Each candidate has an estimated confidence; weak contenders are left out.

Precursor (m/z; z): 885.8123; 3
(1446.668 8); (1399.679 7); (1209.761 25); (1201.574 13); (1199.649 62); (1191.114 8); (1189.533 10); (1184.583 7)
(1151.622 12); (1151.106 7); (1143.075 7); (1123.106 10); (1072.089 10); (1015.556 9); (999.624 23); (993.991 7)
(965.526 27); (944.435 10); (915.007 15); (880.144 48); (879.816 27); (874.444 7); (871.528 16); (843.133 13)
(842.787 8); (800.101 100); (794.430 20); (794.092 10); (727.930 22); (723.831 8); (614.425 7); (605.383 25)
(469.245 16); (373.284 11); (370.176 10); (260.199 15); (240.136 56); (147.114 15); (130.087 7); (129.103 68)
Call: EKPGTNVTGTTDMNPIKEQLQLLK
Conf.: firm
Next best: nothing close
Mods: none
Elemental formula: C114H195N31O39S
Explained intensity: 83%
Backbone bonds with an ion: 13 of 23
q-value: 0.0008
Cleavage: one end was not made by the enzyme
Order not shown by the fragments: E1-K2, G4-T5, N6-V7, G9-D12, M13-N14, P15-I16, E18-Q19, L20-Q21
Peak annotations: {"y22 3+": 800.10, "y1-H2O": 129.10, "y22 2+": 1199.65, "b2-H2O": 240.14, "parent-NH3 3+": 880.14, "parent-H2O 3+": 879.82, "y17 2+": 965.53, "y10 2+": 605.38, "y10": 1209.76, "y8": 999.62, "y12 2+": 727.93, "internal-PGTNV": 469.25, "y7": 871.53, "y1": 147.11, "y16 2+": 915.01, "y2": 260.20, "b12": 1201.57, "y3": 373.28, "y19 2+": 1072.09, "internal-PGTN": 370.18, "b14": 1446.67, "y22-NH3 2+": 1191.11, "b14 2+": 723.83, "y5": 614.43, "y1-NH3": 130.09, "y21 2+": 1151.11}

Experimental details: The sample was obtained from Desulfofundulus sp. TPOSR. Conditions of this sample: strain: TPOSR (DSM 110707); genome: GCF_011393055.1; material: cells; treatment: methanol (20 mM) as electron donor; time: mid-exponential phase. Proteins were subjected to digestion with trypsin. The fragmentation method was HCD, and the measurements were made on Orbitrap Exploris 480.